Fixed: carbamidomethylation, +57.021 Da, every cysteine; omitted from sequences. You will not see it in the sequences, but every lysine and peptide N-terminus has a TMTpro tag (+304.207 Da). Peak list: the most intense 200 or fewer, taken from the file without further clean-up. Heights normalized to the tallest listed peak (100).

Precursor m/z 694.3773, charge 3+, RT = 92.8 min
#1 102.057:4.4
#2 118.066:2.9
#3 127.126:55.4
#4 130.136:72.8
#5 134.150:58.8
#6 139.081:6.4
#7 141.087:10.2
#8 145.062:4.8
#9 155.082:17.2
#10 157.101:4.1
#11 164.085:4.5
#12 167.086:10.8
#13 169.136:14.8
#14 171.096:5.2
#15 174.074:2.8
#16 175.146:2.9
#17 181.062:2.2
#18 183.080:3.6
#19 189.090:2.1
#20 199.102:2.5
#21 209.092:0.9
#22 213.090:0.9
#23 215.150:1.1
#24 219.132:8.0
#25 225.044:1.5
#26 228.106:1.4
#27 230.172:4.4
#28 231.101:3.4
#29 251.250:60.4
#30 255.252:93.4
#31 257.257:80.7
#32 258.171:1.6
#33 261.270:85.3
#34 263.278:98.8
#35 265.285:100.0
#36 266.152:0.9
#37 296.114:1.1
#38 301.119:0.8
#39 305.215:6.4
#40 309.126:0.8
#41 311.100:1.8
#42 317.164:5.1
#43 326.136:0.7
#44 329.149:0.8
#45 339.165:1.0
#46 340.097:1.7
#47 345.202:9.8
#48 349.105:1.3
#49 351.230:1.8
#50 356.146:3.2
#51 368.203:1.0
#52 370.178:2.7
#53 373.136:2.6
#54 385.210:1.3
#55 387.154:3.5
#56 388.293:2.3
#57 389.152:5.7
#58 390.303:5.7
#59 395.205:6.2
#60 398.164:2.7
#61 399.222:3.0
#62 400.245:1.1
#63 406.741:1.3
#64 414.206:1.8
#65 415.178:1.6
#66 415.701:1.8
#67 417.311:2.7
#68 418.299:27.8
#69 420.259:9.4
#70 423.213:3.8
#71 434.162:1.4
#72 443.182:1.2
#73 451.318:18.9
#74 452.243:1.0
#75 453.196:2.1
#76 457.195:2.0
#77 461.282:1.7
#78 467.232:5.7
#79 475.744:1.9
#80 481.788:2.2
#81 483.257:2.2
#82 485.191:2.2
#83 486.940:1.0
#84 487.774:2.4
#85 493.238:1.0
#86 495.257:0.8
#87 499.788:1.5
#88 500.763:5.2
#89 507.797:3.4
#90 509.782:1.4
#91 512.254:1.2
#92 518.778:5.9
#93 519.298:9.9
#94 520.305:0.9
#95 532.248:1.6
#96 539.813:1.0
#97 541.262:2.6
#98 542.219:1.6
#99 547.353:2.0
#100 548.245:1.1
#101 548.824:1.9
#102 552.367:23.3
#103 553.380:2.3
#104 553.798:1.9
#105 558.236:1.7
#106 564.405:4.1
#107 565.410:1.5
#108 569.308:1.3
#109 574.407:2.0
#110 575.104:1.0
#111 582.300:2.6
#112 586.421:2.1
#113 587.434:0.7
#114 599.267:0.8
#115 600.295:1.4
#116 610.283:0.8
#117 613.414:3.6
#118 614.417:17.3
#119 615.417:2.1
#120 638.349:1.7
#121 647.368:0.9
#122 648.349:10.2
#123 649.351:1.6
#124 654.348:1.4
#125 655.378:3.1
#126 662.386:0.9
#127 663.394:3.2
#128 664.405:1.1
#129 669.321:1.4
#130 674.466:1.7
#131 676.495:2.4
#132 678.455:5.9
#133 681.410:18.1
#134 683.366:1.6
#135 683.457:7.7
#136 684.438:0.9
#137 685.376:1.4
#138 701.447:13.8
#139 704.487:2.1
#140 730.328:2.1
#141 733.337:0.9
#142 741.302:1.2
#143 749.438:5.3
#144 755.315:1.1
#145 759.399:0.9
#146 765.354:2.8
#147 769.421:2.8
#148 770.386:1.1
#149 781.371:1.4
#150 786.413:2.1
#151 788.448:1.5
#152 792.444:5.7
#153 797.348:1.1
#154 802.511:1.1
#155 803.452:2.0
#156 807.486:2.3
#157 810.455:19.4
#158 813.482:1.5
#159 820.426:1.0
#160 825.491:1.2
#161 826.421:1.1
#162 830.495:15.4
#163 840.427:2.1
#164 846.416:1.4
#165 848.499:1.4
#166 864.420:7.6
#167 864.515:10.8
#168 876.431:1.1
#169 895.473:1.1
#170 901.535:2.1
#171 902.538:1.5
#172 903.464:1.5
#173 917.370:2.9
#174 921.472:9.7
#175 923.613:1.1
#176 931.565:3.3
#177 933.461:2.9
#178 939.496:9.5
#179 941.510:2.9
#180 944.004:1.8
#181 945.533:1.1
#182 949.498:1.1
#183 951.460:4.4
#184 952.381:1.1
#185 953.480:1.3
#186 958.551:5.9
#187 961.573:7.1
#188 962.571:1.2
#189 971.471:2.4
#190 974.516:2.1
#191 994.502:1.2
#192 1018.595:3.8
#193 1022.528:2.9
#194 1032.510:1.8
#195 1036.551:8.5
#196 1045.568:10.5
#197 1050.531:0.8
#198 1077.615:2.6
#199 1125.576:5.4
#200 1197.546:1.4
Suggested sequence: LPVSEAGSPEEETK (very strong, 99%)
Elemental formula: C78[13C]14H151N17[15N]4O32
Precursor mass error: -4.1 ppm
Share of listed intensity explained: 30%
Bond coverage: 12 of 13
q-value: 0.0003
Taxon: Cricetulus griseus
Observed mass: 2080.110 Da
Peak annotations:
127.126,reporter ion
130.136,reporter ion
134.150,reporter ion
305.215,tag ion
356.146,internal PEE
390.303,a1
418.299,b1
451.318,y1
485.191,internal PEEE
518.778,y6^2+
541.262,internal PVSEAG
552.367,y2
582.300,y8-NH3^2+
586.421,a3
614.417,b3
615.417,b3 M+1
663.394,y3-H2O
681.410,y3
701.447,b4
792.444,y4-H2O
810.455,y4
830.495,b5
901.535,b6
902.538,b6 M+1
921.472,y5-H2O
939.496,y5
958.551,b7
1036.551,y6

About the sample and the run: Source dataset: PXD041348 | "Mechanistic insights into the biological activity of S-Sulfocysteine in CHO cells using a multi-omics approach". The sample is from Cricetulus griseus. Conditions of this sample: run type: fraction series; strain: CHO-K1 GS; material: cells; extract: tryptic peptides, high pH reversed-phase fraction; fraction: fraction 1. Cleavage enzyme: trypsin. Instrument of acquisition: timsTOF Pro.